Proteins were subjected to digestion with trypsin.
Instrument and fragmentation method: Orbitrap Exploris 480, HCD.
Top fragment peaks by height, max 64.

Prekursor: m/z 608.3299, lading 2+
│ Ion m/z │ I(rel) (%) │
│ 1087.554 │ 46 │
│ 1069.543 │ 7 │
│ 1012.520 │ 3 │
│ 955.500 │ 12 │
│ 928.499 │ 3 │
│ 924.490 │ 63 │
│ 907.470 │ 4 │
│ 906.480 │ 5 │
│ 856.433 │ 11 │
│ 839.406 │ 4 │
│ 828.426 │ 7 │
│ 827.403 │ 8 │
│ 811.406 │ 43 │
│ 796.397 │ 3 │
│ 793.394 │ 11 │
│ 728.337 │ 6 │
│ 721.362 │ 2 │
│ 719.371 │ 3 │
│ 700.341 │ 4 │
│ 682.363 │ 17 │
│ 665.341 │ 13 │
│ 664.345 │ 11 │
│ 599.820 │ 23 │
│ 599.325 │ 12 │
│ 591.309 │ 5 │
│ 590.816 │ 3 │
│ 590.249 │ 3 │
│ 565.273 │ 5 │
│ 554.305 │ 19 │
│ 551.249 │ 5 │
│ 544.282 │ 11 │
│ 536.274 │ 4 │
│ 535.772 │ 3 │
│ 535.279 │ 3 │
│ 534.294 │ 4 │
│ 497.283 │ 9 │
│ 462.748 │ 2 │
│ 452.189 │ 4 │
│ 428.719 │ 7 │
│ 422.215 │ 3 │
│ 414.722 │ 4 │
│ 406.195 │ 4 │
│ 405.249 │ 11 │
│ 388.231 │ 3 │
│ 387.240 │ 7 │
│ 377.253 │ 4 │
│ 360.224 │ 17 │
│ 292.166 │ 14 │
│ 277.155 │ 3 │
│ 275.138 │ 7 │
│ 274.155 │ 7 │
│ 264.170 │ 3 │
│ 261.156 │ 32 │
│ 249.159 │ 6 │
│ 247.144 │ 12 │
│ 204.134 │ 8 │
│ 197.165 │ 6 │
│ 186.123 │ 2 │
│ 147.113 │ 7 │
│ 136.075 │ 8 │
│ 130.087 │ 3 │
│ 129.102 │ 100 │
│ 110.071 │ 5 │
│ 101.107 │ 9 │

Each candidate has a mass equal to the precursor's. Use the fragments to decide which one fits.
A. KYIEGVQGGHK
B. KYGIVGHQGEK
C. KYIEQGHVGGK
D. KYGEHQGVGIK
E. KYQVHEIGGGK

C, namely KYIEQGHVGGK. The matched b and y ions number 13 for A, 8 for B, 22 for C, 8 for D and 12 for E.

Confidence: 0.99
Fragment assignments:
mz,ion
101.107,a1
110.071,imm(H)
129.102,y1-H2O
130.087,y1-NH3
136.075,imm(Y)
147.113,y1
186.123,y2-H2O
204.134,y2
249.159,int(YI-CO)
261.156,y3
264.170,a2
274.155,b2-H2O
275.138,b2-NH3
277.155,int(YI)
292.166,b2
360.224,y4
377.253,a3
387.240,b3-H2O
405.249,b3
406.195,int(YIE)
422.215,int(QGHV)
428.719,b7++
452.189,int(EQGH)
462.748,y9++
497.283,y5
534.294,b4
535.279,b10++
535.772,y10-NH3++
544.282,y10++
554.305,y6
599.325,precursor-H2O++
599.820,precursor-NH3++
665.341,y7-NH3
682.363,y7
719.371,b6
793.394,y8-H2O
811.406,y8
839.406,b7-NH3
856.433,b7
906.480,y9-H2O
907.470,y9-NH3
924.490,y9
955.500,b8
1012.520,b9
1069.543,b10
1087.554,y10